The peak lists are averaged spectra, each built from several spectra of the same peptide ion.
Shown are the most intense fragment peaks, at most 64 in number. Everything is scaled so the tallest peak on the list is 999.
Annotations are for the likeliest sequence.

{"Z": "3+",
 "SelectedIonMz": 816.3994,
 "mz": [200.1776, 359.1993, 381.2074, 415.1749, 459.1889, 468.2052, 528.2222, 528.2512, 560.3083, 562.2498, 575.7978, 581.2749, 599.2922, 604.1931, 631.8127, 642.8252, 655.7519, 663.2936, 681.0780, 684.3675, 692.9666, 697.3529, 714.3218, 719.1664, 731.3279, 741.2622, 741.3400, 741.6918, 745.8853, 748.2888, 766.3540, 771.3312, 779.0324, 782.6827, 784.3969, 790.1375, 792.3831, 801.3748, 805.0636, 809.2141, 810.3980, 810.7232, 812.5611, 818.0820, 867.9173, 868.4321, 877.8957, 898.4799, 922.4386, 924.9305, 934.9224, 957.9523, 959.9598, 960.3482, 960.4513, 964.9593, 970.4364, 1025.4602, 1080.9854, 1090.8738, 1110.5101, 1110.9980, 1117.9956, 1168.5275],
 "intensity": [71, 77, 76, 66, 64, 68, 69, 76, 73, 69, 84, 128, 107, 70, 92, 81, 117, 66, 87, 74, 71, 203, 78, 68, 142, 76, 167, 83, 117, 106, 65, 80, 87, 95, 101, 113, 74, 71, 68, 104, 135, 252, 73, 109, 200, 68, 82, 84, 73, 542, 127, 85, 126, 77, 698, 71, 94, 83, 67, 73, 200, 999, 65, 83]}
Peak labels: {"560.3083": "y5", "697.3529": "y6", "784.3969": "y7", "631.8127": "y11++", "745.8853": "y13++", "924.9305": "y16++", "960.4513": "y17++", "1110.9980": "y20++", "528.2512": "b5", "599.2922": "b6", "714.3218": "b7", "771.3312": "b8", "381.2074": "b4-H2O", "581.2749": "b6-H2O", "1168.5275": "b11-NH3", "810.3980": "prec-H2O+++", "810.7232": "prec-NH3+++", "415.1749": "internal-LGDE"}
Matches:
* LLGDEAN[+0.9840]GWLDTTYLSHTGNIR (prob. 0.90)
Modifications: deamidation on N7 | Molecular formula: C107H163N29O37 | Calculated monoisotopic mass: 2446.1765 Da

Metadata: Taxon: Zea mays. Fragmentation | CID.